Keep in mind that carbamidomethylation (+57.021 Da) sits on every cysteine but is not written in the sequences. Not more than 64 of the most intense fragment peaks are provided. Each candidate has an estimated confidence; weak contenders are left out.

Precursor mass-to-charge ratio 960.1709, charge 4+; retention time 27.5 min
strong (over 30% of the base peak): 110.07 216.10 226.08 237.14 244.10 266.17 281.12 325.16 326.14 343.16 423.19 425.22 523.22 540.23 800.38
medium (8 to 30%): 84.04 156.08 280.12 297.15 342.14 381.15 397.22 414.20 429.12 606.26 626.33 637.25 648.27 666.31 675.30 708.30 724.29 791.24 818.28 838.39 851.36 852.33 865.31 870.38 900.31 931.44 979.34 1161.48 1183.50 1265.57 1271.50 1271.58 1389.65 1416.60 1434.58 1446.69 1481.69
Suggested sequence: ENVAPNNVDNSQINSGSGGTTGSTM[Oxidation]TQDNMSSNEVHK 85%; alternatively something else 15%
PTMs: oxidation on M25; Chemical formula: C149H241N49O66S2; Calculated monoisotopic mass: 3836.6450 Da; Mass error: +2.5 ppm; Share of listed intensity explained: 52%; Cleavages seen: 9 of 36; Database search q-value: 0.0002
Assigned peaks: y5+ 626.33, y7+ +SS 800.38, y8+ +M 931.44, y9++ +N 523.22, y12+ +TQD 1389.65, b2+ +EN 244.10, b3+ +V 343.16, b4+ +A 414.20, b8+ 838.39, y2-H2O+ 266.17, y11-NH3+ 1271.50, y28-NH3++ 1434.58, b2-H2O+ 226.08, b3-H2O+ 325.16, b3-NH3+ 326.14, b12-NH3+ 1265.57, a2+ 216.10, internal VH 237.14, internal PNNV 425.22, imm(H) 110.07

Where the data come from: Phosphopeptide enrichment by HAMMOC (hydroxy acid-modified metal oxide chromatography) followed by LC-MS/MS; some runs analyse a precipitate fraction. Enzyme used for proteolysis: trypsin.